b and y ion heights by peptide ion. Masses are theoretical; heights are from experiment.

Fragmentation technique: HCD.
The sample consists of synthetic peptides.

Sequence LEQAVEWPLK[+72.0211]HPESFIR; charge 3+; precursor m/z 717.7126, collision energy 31
  175.119=100 "y1"
  243.134=43 "b2"
  288.203=17 "y2"
  371.193=28 "b3"
  435.271=13 "y3"
  442.230=7 "b4"
  522.303=14 "y4"
  648.359=31 "y10++"
  670.341=2 "b6"
  702.370=8 "b11++"
  741.399=14 "y11++"
  748.399=48 "y6"
  805.920=3 "y12++"
  855.454=2 "y13++"
  885.458=45 "y7"
  890.973=1 "y14++"
  1198.658=2 "y9"
  1295.711=2 "y10"

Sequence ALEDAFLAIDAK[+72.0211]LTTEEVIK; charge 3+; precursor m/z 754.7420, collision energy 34
  147.113=22 "y1"
  185.128=35 "b2"
  260.197=18 "y2"
  314.171=5 "b3"
  359.265=9 "y3"
  429.198=10 "b4"
  488.308=17 "y4"
  500.235=14 "b5"
  617.350=10 "y5"
  647.304=24 "b6"
  718.398=32 "y6"
  760.388=19 "b7"
  819.446=100 "y7"
  831.425=21 "b8"
  932.530=67 "y8"
  944.509=7 "b9"
  1132.646=29 "y9"
  1203.683=13 "y10"
  1318.710=23 "y11"
  1431.794=7 "y12"

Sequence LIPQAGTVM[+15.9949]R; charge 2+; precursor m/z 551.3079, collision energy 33
  175.119=17 "y1"
  227.175=10 "b2"
  322.154=3 "y2"
  438.224=100 "y8++"
  522.270=3 "y4"
  579.292=21 "y5"
  650.329=68 "y6"
  778.388=28 "y7"
  875.440=36 "y8"

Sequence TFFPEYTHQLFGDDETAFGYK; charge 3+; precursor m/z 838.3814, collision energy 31
  147.113=23 "y1"
  249.123=100 "b2"
  310.176=17 "y2"
  367.198=47 "y3"
  396.192=28 "b3"
  514.266=19 "y4"
  585.303=25 "y5"
  686.351=4 "y6"
  814.373=3 "y14++"
  815.393=18 "y7"
  930.420=4 "y8"
  946.429=5 "y16++"
  1010.950=12 "y17++"
  1059.476=53 "y18++"
  1102.469=19 "y10"
  1102.484=19 "b19++"
  1133.010=19 "y19++"
  1249.537=30 "y11"
  1362.621=10 "y12"
  1490.680=9 "y13"
  1627.739=4 "y14"
  1728.786=5 "y15"

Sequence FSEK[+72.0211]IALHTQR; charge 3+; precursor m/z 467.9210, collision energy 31
  175.119=33 "y1"
  235.108=54 "b2"
  271.146=28 "y4++"
  303.178=16 "y2"
  327.688=7 "y5++"
  339.179=3 "b5++"
  363.206=45 "y6++"
  364.150=4 "b3"
  404.225=67 "y3"
  419.748=30 "y7++"
  431.239=1 "b7++"
  519.806=77 "y8++"
  541.284=84 "y4"
  564.266=9 "b4"
  584.328=51 "y9++"
  627.844=100 "y10++"
  654.368=64 "y5"
  677.350=8 "b5"
  725.405=99 "y6"
  838.489=65 "y7"
  1038.605=8 "y8"

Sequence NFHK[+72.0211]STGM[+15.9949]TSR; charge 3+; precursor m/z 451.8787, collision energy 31
  175.119=19 "y1"
  182.103=3 "y3++"
  255.621=13 "y4++"
  262.119=4 "b2"
  262.151=35 "y2"
  284.131=8 "y5++"
  300.150=8 "b4++"
  334.655=12 "y6++"
  343.666=2 "b5++"
  363.199=100 "y3"
  378.171=5 "y7++"
  394.190=3 "b6++"
  399.178=24 "b3"
  422.701=3 "b7++"
  478.229=1 "y8++"
  510.234=29 "y4"
  546.759=7 "y9++"
  567.255=54 "y5"
  599.294=16 "b4"
  620.293=4 "y10++"
  668.303=17 "y6"
  686.326=6 "b5"
  755.335=9 "y7"
  787.373=3 "b6"
  844.395=9 "b7"
  955.451=8 "y8"
  991.430=1 "b8"
  1092.478=1 "b9"
  1092.510=1 "y9"

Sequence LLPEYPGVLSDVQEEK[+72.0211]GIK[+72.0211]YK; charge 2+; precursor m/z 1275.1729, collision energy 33
  147.113=27 "y1"
  227.175=24 "b2"
  310.176=51 "y2"
  510.292=98 "y3"
  616.334=26 "b5"
  680.398=77 "y5"
  880.514=76 "y6"
  967.509=100 "y16++"
  1009.556=32 "y7"
  1049.041=44 "y17++"
  1138.599=52 "y8"
  1162.089=21 "y19++"
  1266.658=39 "y9"
  1365.726=40 "y10"
  1480.753=37 "y11"
  1567.785=70 "y12"
  1680.869=60 "y13"
  1836.959=21 "y15"
  1934.012=67 "y16"

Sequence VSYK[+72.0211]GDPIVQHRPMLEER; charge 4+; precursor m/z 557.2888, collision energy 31
  175.119=46 "y1"
  187.108=14 "b2"
  304.158=11 "b5++"
  304.162=11 "y2"
  387.694=3 "y6++"
  399.205=6 "y9+++"
  433.204=7 "y3"
  466.740=9 "b8++"
  502.273=39 "y12+++"
  517.276=3 "b13+++"
  534.274=4 "y8++"
  546.288=1 "y4"
  559.623=6 "y14+++"
  598.304=13 "y9++"
  607.309=2 "b5"
  626.328=13 "y15+++"
  647.838=33 "y10++"
  648.833=1 "b11++"
  677.329=27 "y5"
  680.683=6 "y16+++"
  704.380=7 "y11++"
  752.906=100 "y12++"
  774.381=9 "y6"
  775.410=5 "b13++"
  838.930=55 "y14++"
  932.472=12 "b8"
  938.989=15 "y15++"

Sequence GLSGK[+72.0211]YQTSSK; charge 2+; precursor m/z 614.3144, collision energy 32
  147.113=71 "y1"
  171.113=88 "b2"
  234.145=20 "y2"
  258.145=32 "b3"
  315.166=12 "b4"
  321.177=31 "y3"
  357.177=11 "y6++"
  422.225=43 "y4"
  454.230=1 "b8++"
  457.235=30 "y7++"
  485.746=7 "y8++"
  515.282=13 "b5"
  529.262=10 "y9++"
  550.283=53 "y5"
  585.804=4 "y10++"
  713.346=100 "y6"
  806.404=4 "b7"
  913.463=16 "y7"
  970.484=51 "y8"
  1057.516=74 "y9"